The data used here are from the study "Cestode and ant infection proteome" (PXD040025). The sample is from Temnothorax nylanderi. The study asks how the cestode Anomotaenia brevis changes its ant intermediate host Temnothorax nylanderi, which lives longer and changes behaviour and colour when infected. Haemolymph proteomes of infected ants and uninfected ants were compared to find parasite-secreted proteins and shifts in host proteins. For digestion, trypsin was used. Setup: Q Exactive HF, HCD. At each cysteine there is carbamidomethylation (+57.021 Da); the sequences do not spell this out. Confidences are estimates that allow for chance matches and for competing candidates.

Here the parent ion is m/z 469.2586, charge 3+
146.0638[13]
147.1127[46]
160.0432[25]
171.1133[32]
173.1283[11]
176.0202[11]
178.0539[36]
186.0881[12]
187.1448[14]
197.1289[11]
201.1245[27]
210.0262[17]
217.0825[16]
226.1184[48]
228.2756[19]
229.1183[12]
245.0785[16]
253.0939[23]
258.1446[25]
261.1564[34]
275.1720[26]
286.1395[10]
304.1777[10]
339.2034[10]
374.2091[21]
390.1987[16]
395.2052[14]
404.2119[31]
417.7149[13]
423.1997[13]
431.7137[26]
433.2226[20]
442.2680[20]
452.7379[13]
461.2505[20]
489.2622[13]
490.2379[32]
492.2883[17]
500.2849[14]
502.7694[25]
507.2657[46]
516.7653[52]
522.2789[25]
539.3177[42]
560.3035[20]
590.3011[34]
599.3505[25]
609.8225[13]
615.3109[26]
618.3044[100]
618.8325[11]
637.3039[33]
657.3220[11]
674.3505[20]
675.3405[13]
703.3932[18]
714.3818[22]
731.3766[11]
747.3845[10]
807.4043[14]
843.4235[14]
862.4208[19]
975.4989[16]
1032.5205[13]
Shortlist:
1. GLDHIRDPQLNK [0.99]
Mods: none
Mass error: +4.7 ppm
Backbone bonds with an ion: 9 of 11
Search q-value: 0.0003
Peak labels:
147.1127 y1
261.1564 y2
599.3505 y5
714.3818 y6
492.2883 y8 2+
171.1133 b2
286.1395 b3
423.1997 b4
807.4043 b7
404.2119 b7 2+
452.7379 b8 2+
1032.5205 b9
516.7653 b9 2+
609.8225 y10-NH3 2+
395.2052 b7-H2O 2+
258.1446 a3
339.2034 int PQL
522.2789 int DHIR